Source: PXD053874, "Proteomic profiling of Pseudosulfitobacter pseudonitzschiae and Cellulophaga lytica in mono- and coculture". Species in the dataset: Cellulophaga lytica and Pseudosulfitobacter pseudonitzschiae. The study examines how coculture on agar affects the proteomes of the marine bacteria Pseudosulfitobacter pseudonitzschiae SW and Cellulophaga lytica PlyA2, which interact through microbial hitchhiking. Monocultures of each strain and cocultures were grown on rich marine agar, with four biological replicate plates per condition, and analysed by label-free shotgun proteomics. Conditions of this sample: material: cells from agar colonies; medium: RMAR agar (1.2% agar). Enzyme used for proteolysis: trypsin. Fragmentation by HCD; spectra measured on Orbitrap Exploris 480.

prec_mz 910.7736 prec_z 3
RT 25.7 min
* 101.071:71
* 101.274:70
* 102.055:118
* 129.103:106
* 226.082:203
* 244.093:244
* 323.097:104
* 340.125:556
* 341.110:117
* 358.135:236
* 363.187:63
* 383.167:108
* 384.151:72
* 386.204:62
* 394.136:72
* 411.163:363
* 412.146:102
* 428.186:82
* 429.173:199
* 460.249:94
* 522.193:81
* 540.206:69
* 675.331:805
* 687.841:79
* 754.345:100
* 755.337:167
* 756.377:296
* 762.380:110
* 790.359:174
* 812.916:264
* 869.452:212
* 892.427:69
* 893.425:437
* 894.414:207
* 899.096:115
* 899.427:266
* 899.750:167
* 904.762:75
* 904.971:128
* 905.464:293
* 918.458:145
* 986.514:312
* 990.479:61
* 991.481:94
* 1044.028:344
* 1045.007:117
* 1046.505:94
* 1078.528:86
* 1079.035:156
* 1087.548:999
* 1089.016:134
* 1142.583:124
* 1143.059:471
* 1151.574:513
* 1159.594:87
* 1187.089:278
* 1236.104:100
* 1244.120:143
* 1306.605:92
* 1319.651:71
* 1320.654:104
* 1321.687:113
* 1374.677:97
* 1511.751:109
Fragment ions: 363.187 y3 | 675.331 y6 | 790.359 y7 | 918.458 y8 | 1046.505 y9 | 1159.594 y10 | 1374.677 y12 | 687.841 y12^2 | 1511.751 y13 | 756.377 y13^2 | 812.916 y14^2 | 869.452 y15^2 | 904.971 y16^2 | 986.514 y17^2 | 1044.028 y18^2 | 1087.548 y19^2 | 1151.574 y20^2 | 1187.089 y21^2 | 1244.120 y22^2 | 244.093 b2 | 358.135 b3 | 429.173 b4 | 129.103 y1-18 | 1142.583 y10-17 | 1078.528 y19-18^2 | 1079.035 y19-17^2 | 1143.059 y20-17^2 | 226.082 b2-18 | 340.125 b3-18 | 341.110 b3-17 | 411.163 b4-18 | 412.146 b4-17 | 540.206 b5-17 | 102.055 a1 | 904.762 precursor-18^3 | 428.186 int NNAQ | 101.071 immonium Q
Possible sequences:
1. ENNAQSDYAIIHNTLQKDPTNSEK (confidence 99%)
Theoretical neutral mass: 2729.2893 Da
Precursor mass error: +3.6 ppm
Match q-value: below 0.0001
Taxon: Cellulophaga lytica
Order taken from the database: E1-N2, N13-T14, P19-N21, S22-K24